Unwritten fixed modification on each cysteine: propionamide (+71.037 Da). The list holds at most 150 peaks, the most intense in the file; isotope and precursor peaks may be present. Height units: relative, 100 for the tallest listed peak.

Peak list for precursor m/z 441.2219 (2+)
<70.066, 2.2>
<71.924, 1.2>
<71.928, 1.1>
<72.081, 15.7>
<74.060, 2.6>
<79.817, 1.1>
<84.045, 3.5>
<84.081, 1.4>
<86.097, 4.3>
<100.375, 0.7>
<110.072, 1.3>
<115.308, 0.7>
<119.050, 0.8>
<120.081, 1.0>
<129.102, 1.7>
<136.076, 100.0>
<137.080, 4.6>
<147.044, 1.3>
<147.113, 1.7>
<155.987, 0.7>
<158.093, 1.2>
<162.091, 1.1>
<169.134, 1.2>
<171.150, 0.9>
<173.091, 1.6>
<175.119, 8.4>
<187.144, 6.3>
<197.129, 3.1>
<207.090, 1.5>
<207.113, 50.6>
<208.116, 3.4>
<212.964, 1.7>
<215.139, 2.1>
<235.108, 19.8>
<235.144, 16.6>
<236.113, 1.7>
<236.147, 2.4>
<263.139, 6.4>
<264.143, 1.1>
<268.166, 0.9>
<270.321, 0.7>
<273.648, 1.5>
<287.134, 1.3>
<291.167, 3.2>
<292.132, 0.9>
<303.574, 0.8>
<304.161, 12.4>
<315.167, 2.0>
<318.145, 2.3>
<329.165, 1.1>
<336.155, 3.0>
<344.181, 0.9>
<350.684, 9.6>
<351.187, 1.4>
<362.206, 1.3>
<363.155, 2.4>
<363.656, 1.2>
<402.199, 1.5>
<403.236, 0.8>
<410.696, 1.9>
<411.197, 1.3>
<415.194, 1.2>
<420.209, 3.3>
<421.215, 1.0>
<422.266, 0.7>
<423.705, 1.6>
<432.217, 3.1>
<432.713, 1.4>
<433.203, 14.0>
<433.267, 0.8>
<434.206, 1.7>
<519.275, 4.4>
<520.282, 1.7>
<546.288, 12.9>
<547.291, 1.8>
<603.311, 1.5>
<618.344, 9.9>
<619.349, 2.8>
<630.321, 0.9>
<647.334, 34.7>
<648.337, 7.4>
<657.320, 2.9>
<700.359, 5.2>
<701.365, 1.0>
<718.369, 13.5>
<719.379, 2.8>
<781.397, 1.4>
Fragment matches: 175.119: y(1), 304.161: y(2), 433.203: y(3), 546.288: y(4), 273.648: y(4)++, 647.334: y(5), 718.369: y(6), 235.108: b(2), 336.155: b(3), 158.093: y(1)-NH3, 287.134: y(2)-NH3, 415.194: y(3)-H2O, 315.167: y(5)-H2O++, 700.359: y(6)-H2O, 350.684: y(6)-H2O++, 318.145: b(3)-H2O, 207.113: a(2), 432.217: precursor-H2O++, 432.713: precursor-NH3++, 173.091: int. AT, 187.144: int. TL-CO, 197.129: int. TL-H2O, 215.139: int. TL, 344.181: int. TLE, 74.060: immonium T, 84.045: immonium E-H2O, 86.097: immonium L/I, 136.076: immonium Y, 137.080: immonium Y isotope, 208.116: a(2) isotope, 236.113: b(2) isotope, 351.187: y(6)-H2O++ isotope, 434.206: y(3) isotope, 547.291: y(4) isotope, 648.337: y(5) isotope, 701.365: y(6)-H2O isotope, 719.379: y(6) isotope
ID: YATLEER, probability 0.99
Mods: none
Theoretical neutral mass: 880.4290 Da
Error: +0.2 ppm
Bond coverage: 6 of 6
From protein: LDL receptor related protein associated protein 1 (LRPAP1, A0A3Q1MD85)
Species: Bos taurus
Stretches of unproven order: none

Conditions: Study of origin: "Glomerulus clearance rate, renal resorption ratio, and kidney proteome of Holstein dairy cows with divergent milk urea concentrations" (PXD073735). The sample analysed here came from Bos taurus. Recorded for this sample: strain: German Holstein; material: kidney cortex and medulla; medium: total mixed ration, 15% crude protein. Proteins were subjected to digestion with trypsin. Acquisition was done on Q Exactive HF.